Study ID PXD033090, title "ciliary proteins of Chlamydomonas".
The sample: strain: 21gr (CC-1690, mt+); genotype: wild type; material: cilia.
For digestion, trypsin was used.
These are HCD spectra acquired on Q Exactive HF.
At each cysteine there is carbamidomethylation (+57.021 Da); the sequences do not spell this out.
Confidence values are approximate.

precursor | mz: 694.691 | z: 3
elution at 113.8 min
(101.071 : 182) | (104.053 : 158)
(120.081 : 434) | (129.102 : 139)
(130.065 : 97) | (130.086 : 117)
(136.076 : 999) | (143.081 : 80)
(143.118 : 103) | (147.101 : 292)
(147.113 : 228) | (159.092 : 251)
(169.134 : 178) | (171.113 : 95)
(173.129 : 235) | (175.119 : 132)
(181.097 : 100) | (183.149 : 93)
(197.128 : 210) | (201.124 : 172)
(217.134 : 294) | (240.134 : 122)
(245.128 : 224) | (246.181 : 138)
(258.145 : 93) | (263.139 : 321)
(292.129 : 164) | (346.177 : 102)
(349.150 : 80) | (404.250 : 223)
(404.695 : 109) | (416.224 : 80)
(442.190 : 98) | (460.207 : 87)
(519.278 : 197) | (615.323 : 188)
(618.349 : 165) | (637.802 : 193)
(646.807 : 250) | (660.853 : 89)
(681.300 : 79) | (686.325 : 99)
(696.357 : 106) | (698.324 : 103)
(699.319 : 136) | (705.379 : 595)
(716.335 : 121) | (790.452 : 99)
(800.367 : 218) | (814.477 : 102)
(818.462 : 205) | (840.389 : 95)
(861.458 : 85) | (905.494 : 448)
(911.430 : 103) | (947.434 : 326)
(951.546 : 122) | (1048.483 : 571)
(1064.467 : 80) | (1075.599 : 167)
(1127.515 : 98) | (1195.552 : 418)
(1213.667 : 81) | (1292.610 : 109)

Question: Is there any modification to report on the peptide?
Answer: No, there is none to report.

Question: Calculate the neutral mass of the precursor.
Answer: A neutral mass of 2081.051 Da follows from (m/z − 1.00728) × 3.

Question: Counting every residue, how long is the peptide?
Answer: It contains 20 residues.

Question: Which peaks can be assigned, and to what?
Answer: 147.113: y1+ +K, 246.181: y2+ +V, 404.250: y4+ +SA, 519.278: y5+ +D, 618.349: y6+ +V, 705.379: y7+ +S, 818.462: y8+ +L, 905.494: y9+ +S, 1075.599: y11+ +GL, 716.335: b7+, 129.102: y1-H2O+, 130.086: y1-NH3+, 698.324: b7-H2O+, 240.134: int. GLS-H2O, 258.145: int. GLS, 349.150: int. YQG, 101.071: imm. Q, 136.076: imm. Y, 159.092: imm. W

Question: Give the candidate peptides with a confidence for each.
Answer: {"WGSVNTAYQGLSLSVDSAVK": "99%"}

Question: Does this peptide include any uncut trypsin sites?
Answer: None.